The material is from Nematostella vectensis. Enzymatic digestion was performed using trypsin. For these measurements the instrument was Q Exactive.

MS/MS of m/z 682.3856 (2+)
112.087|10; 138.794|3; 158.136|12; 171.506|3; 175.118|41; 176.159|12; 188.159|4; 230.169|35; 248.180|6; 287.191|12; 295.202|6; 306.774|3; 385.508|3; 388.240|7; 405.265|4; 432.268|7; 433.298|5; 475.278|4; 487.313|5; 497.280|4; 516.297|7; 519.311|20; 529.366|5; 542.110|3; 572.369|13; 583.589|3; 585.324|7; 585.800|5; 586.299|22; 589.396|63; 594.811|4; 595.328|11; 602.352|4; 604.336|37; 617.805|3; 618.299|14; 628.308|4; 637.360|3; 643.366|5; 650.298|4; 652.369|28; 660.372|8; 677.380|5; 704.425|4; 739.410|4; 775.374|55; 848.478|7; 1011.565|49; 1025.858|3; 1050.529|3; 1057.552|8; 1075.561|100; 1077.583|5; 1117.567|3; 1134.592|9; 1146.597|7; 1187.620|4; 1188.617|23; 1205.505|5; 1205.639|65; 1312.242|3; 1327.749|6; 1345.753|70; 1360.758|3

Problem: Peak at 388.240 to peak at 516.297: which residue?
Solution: The match is glutamine (Q): gap 128.057, residue mass 128.059.

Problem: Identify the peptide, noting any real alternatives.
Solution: [TMT6plex]-GTQGSDGK[TMT6plex]R
Estimated probability: 95%

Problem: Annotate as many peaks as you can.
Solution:
112.087  imm R-NH3
175.118  y1+
230.169  whole tag
287.191  b1+
388.240  b2+
516.297  b3+
572.369  y3-NH3+
589.396  y3+
595.328  b8++
704.425  y4+
775.374  b6+
848.478  y6+
1077.583  y8+

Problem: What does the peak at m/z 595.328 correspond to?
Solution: m/z 595.328 is assigned as b8++, that is, the first 8 residues (GTQGSDGK), charge 2+.